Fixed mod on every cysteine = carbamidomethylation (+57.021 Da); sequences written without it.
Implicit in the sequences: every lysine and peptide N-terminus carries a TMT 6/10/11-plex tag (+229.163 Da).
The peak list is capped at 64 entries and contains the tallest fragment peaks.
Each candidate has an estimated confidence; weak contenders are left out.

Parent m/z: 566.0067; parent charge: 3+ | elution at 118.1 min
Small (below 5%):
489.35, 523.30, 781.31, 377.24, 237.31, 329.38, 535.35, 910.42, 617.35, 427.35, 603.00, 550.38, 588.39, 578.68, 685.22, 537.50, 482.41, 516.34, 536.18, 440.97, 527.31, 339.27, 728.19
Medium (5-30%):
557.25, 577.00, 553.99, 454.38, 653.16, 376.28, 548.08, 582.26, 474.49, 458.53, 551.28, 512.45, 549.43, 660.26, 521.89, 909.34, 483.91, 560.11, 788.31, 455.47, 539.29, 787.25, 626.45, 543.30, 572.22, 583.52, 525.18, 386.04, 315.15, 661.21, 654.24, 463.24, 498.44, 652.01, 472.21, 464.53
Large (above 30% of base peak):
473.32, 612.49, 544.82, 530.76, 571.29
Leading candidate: DLIPLQGGEAPK (confident, 99%)
PTMs: only the fixed ones
Calculated monoisotopic mass: 1694.9973 Da
Error: +0.6 ppm
Intensity explained: 42%
Bonds covered: 7 of 11
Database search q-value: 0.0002
Source protein: Solute carrier family 2, facilitated glucose transporter member 10 (SLC2A10, O95528)
Location: 197-208
Interpreted peaks: 376.28 [y_1]; 377.24 [y_1 M+1]; 458.53 [y_7²⁺ or b_2]; 473.32 [y_2]; 474.49 [y_2 M+1]; 483.91 [b_7²⁺]; 512.45 [b_8²⁺]; 560.11 [prec-H2O³⁺]; 571.29 [b_3]; 572.22 [b_3 M+1]; 577.00 [b_9²⁺]; 612.49 [b_10²⁺]; 909.34 [b_6]; 910.42 [b_6 M+1]

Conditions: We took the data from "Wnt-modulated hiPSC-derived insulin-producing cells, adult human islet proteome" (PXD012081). Biological source: Homo sapiens. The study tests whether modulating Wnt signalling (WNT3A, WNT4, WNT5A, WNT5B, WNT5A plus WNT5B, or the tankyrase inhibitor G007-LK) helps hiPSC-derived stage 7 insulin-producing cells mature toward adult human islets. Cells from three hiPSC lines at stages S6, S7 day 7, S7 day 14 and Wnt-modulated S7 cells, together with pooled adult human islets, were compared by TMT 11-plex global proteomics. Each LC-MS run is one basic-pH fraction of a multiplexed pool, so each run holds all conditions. Sample conditions: run type: fraction series; material: hiPSC-derived pancreatic endocrine cells and adult pancreatic islets (mixed in TMT pool); extract: basic pH reversed-phase peptide fraction. The sample was digested using trypsin. Setup: Orbitrap Fusion, CID. Fragment masses are of low resolution, good to about 0.5 m/z.